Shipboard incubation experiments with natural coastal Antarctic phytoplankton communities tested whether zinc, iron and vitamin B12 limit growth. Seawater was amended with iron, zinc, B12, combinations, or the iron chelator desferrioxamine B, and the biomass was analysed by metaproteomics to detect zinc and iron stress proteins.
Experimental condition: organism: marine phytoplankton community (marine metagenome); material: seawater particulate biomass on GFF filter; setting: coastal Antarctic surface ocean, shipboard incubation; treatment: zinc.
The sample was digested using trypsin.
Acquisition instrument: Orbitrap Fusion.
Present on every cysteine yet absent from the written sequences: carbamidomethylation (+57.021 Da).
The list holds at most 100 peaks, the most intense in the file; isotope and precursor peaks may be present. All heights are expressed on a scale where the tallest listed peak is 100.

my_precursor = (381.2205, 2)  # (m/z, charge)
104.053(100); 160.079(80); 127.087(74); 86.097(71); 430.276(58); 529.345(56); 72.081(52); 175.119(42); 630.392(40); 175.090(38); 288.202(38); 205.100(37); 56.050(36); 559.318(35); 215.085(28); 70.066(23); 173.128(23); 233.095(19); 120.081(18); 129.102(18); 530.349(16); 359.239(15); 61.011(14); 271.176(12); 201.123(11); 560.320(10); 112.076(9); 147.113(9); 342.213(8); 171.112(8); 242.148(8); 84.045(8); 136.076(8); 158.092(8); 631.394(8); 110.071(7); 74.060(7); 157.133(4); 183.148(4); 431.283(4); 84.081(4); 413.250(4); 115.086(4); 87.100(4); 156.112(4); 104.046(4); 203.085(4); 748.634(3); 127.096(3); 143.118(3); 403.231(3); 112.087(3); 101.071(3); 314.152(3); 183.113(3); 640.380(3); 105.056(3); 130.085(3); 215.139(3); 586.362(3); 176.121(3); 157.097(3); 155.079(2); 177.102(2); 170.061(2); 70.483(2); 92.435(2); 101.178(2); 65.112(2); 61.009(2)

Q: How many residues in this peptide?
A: 7 residues long.

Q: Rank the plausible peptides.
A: MTVAALR 0.99

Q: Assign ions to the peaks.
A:
m/z 72.081: imm(V)
m/z 74.060: imm(T)
m/z 86.097: imm(L/I)
m/z 87.100: imm(L/I) M+1
m/z 104.053: imm(M)
m/z 105.056: imm(M) M+1
m/z 112.087: imm(R-NH3)
m/z 143.118: internal VA-CO
m/z 158.092: y1-NH3+
m/z 171.112: internal VA
m/z 173.128: internal TV-CO
m/z 175.119: y1+
m/z 176.121: y1+ M+1
m/z 183.113: internal TV-H2O
m/z 201.123: internal TV
m/z 205.100: a2+
m/z 215.085: b2-H2O+
m/z 233.095: b2+
m/z 242.148: internal VAA
m/z 271.176: y2-NH3+
m/z 288.202: y2+
m/z 314.152: b3-H2O+
m/z 342.213: y3-NH3+
m/z 359.239: y3+
m/z 413.250: y4-NH3+
m/z 430.276: y4+
m/z 431.283: y4+ M+1
m/z 529.345: y5+
m/z 530.349: y5+ M+1
m/z 630.392: y6+
m/z 631.394: y6+ M+1

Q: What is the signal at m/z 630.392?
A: Identity of m/z 630.392: y6+ - the last 6 residues (TVAALR), charge 1+.

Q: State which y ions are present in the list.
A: y1, y2, y3, y4, y5 and y6.